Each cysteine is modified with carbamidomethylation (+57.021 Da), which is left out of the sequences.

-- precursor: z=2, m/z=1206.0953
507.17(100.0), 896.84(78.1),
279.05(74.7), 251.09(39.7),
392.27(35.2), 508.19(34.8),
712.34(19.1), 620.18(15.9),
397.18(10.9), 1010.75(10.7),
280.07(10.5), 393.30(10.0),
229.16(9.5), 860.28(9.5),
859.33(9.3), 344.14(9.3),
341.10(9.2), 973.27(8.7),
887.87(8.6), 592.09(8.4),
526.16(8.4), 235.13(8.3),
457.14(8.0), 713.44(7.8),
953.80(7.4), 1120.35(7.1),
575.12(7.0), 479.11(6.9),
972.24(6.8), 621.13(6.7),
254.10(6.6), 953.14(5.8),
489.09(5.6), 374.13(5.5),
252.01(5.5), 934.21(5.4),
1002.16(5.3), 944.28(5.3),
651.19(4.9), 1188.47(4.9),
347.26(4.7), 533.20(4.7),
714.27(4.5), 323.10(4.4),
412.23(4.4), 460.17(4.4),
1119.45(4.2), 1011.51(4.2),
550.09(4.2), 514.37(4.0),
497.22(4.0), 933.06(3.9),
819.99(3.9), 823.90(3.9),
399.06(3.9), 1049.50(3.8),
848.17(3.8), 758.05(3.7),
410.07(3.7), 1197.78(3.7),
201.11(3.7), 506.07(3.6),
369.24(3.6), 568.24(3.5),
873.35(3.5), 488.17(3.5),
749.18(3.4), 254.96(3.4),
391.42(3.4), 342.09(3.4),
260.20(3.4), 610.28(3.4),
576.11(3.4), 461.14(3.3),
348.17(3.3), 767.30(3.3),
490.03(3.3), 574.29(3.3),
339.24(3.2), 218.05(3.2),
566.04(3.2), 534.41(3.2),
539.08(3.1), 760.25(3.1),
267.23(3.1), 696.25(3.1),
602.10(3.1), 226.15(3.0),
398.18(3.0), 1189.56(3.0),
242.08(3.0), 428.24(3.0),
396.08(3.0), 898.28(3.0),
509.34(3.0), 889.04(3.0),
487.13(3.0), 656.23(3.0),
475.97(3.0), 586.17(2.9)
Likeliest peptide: DYLDIPGVSSSASFLFGEEHLK
Certainty: 0.99
Lower-ranked matches: -
PTMs: none
Elemental formula: C110H163N25O36
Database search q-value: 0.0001
Organism: Bacillus subtilis
Precursor neutral mass: 2410.176 Da
Peak identities: 260.20 (y2+ +LK) | 397.18 (y3+ +H) | 526.16 (y4+ +E) | 712.34 (y6+ +GE) | 859.33 (y7+ +F) | 1119.45 (y9+ +FL) | 896.84 (y17++) | 1010.75 (y19++ +DI) | 279.05 (b2+ +DY) | 392.27 (b3+ +L) | 507.17 (b4+ +D) | 620.18 (b5+ +I) | 873.35 (b8+ +PGV) | 374.13 (b3-H2O+) | 489.09 (b4-H2O+) | 251.09 (a2+) | 479.11 (a4+) | 592.09 (a5+) | 393.30 (b3+ 13C) | 398.18 (y3+ 13C) | 508.19 (b4+ 13C) | 621.13 (b5+ 13C) | 713.44 (y6+ 13C)

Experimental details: The sample derives from Bacillus subtilis subsp. subtilis NCIB 3610 = ATCC 6051 = DSM 10. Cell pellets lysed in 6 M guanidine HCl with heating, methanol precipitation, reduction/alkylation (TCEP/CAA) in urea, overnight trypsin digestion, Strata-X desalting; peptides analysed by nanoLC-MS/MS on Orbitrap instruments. The sample: strain: NCIB 3610; material: pellicle biofilm cells; time: 32 h. Protein digestion was performed with trypsin. Fragmented by HCD. The fragment scans are low resolution (about ±0.5 m/z).